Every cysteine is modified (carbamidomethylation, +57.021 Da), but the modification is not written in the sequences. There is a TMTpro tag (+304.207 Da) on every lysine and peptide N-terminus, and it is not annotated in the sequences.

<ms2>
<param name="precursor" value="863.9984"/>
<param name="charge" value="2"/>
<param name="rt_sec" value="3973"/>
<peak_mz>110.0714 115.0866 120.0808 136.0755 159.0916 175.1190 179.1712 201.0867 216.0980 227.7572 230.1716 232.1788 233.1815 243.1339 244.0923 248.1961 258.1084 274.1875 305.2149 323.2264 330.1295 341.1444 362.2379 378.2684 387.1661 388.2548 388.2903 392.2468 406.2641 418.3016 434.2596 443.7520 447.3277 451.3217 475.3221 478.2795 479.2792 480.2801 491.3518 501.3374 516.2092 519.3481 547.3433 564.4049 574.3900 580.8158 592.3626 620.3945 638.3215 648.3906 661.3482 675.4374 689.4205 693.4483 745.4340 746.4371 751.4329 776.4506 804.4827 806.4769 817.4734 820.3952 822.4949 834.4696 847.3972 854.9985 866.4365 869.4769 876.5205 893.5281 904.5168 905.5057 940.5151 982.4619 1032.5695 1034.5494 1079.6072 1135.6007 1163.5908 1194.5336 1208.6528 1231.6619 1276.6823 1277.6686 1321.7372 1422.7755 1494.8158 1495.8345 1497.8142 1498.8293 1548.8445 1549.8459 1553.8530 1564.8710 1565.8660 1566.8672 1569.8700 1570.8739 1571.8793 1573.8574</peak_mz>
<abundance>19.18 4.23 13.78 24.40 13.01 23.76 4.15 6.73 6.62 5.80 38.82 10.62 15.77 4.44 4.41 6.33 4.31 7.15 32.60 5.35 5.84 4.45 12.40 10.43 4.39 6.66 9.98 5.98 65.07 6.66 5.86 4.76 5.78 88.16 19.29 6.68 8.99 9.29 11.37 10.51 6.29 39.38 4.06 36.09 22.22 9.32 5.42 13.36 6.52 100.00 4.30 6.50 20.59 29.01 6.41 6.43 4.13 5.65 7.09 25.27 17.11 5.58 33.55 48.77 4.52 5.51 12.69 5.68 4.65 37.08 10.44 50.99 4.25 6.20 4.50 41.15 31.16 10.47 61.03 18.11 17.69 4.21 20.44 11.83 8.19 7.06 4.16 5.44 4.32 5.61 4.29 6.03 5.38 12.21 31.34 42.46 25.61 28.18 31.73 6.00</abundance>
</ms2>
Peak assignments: y1 +K 451.3217; y2 +I 564.4049; y3 +E 693.4483; y4 +E 822.4949; y5 +A 893.5281; y6 +W 1079.6072; y7 +E 1208.6528; y8 +I 1321.7372; b1 +T 406.2641; b2 +I 519.3481; b3 +E 648.3906; b4 +W 834.4696; b5 +A 905.5057; b6 +E 1034.5494; b7 +E 1163.5908; b8 +I 1276.6823; y3-H2O 675.4374; y4-H2O 804.4827; b2-H2O 501.3374; a1 378.2684; a2 491.3518; a3 620.3945; a4 806.4769; a7 1135.6007; parent-H2O 2+ 854.9985; internal-AE 201.0867; internal-IE 243.1339; internal-AEE 330.1295; internal-EWA 387.1661; internal-EWAE 516.2092; immonium W 159.0916; tag ion 305.2149
Rank 1: TIEWAEEIK, 99%
Theoretical neutral mass: 1725.9798 Da; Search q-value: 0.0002; Source protein: Ubiquitin-associated protein 1 (UBAP1, Q9NZ09); Protein positions: 62-70; Organism: Homo sapiens; Order taken from the database: none

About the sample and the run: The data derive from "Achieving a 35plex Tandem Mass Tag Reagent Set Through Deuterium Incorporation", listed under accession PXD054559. Sampled organism(s): Homo sapiens. Sample details: material: cells. The digest was prepared with trypsin. The fragments were produced by HCD.